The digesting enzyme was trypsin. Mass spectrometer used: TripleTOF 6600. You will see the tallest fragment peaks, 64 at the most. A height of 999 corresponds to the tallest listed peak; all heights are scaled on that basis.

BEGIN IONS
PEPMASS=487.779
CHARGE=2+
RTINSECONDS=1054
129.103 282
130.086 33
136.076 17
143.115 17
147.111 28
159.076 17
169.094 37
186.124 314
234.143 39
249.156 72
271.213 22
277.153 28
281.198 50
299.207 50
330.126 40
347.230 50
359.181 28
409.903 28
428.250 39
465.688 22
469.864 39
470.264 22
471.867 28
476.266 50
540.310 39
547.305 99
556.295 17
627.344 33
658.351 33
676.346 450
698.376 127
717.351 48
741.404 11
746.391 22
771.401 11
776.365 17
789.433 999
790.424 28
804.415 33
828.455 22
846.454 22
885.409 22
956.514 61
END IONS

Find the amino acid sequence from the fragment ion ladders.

The neutral mass of the precursor (m/z 487.779, 2+) is 973.543 Da.

Beginning at water plus a proton (19.018), read the y ions from the C-terminus:
y1 147.111: +128.093 = K
y2 234.143: +87.032 = S
y3 347.230: +113.087 = L/I
y4 476.266: +129.036 = E
y5 547.305: +71.039 = A
y6 676.346: +129.041 = E
y7 789.433: +113.087 = L/I
Intact peptide (MH+) less the final y ion: 185.12 = a gap (could be G + K, in either order)

Series: b; read from: N-terminus; start: a proton (1.007):
b2 186.124: +185.117 = a gap (could be G + K, in either order)
b3 299.207: +113.083 = L/I
b4 428.250: +129.043 = E
b? 741.404: +313.154 = a gap, not read here
b? 828.455: +87.051 = S
From the final b ion to the full peptide (MH+, water subtracted): 128.09 = K

Combined: [185.117]LEAELSK. These steps give only the mass of each gap. L stands for leucine or isoleucine, which have the same mass.

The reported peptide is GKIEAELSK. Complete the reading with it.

- GK: calculated 185.116, observed 185.117
Peptide mass: 973.544 Da (calculated).

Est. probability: 0.99
Peaks accounted for:
129.103	y1-H2O
130.086	y1-NH3
147.111	y1
169.094	b2-NH3
186.124	b2
234.143	y2
271.213	a3
281.198	b3-H2O
299.207	b3
330.126	int(EAE)
347.230	y3
428.250	b4
476.266	y4
547.305	y5
658.351	y6-H2O
676.346	y6
741.404	b7
789.433	y7
828.455	b8